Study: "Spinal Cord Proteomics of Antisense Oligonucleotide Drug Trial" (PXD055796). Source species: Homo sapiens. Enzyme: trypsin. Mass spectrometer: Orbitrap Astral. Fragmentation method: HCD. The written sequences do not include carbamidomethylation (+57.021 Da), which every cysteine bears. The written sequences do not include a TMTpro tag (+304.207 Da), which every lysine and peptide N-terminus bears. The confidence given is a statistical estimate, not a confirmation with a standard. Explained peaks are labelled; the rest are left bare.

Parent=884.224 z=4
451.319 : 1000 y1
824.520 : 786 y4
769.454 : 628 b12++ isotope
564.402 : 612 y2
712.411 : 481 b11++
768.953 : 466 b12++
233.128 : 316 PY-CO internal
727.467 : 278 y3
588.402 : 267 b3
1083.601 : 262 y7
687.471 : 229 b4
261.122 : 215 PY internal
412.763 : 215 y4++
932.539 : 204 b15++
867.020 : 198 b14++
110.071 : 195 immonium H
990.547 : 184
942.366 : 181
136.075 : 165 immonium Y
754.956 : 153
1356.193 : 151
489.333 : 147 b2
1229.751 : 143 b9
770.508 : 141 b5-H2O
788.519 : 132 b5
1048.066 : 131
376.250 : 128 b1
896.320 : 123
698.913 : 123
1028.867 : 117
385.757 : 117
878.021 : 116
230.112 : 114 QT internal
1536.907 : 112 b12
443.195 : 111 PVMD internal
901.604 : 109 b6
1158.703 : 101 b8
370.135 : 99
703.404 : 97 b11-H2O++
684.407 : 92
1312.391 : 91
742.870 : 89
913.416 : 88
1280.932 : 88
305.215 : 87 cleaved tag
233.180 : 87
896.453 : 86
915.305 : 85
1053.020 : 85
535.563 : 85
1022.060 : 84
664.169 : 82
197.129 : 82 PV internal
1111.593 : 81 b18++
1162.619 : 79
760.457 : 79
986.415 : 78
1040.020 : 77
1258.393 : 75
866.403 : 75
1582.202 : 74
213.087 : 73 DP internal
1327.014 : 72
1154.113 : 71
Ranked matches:
  ALVVTIQEAHGLPVMDDQTQGSDPYIK (confidence 99%)
Calculated mass: 3532.8733 Da
Matched intensity: 72%
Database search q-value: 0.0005
Source protein: Synaptotagmin-11 (SYT11, Q9BT88)
Neutral mass: 3532.867 Da
Stretches of unproven order: Q7-E8, H10-G11, P13-V14, D16-Q18, T19-Q20, G21-D23